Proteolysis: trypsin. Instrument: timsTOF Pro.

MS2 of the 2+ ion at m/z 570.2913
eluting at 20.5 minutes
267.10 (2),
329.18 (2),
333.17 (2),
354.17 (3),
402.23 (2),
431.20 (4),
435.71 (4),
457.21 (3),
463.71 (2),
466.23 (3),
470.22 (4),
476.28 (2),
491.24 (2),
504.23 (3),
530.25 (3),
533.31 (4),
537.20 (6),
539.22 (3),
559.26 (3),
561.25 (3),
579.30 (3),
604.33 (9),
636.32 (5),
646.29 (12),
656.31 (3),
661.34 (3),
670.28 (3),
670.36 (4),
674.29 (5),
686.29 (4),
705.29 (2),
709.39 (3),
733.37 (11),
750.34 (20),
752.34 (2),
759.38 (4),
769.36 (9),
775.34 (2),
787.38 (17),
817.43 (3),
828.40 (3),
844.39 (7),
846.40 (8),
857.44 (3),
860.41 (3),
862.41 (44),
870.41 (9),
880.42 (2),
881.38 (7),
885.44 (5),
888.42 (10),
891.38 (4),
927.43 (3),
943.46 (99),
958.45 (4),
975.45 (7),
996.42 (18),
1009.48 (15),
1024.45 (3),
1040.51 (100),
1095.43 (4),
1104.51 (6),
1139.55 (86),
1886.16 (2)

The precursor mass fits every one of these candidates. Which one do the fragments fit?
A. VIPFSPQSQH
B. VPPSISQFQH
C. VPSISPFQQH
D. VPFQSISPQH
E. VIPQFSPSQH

It is B, VPPSISQFQH. Looking at matched b and y ions, we get 2 for A, 8 for B, 4 for C, 2 for D and 2 for E.

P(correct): 99%
Matched peaks:
  431.20 y3
  559.26 y4
  646.29 y5
  759.38 y6
  846.40 y7
  943.46 y8
  1040.51 y9
  709.39 b7
  828.40 y7-H2O
  476.28 b5-H2O
  329.18 int(ISQ)